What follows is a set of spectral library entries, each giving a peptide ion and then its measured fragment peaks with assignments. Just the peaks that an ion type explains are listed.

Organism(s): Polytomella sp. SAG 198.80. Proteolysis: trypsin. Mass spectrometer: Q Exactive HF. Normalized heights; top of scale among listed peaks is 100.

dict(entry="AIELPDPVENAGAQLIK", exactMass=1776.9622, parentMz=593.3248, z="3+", peaks=[(129.102, 18, "y1-H2O"), (130.086, 5, "y1-NH3"), (147.112, 11, "y1"), (157.133, 19, "a2"), (185.127, 19, "b2"), (257.122, 6, "internal GAQ"), (260.196, 6, "y2"), (310.138, 5, "internal PDP"), (314.170, 24, "b3"), (326.171, 15, "internal LPD"), (370.207, 9, "internal GAQL"), (373.277, 10, "y3"), (409.207, 9, "internal PDPV"), (427.255, 9, "b4"), (484.312, 7, "y4-NH3"), (538.249, 11, "internal PDPVE"), (570.318, 9, "y11++"), (629.394, 63, "y6"), (700.427, 20, "y7"), (724.397, 17, "y14-NH3++"), (736.382, 20, "b7"), (814.473, 44, "y8"), (926.479, 23, "y9-NH3"), (943.505, 100, "y9"), (1139.627, 45, "y11")])
Probability: 99%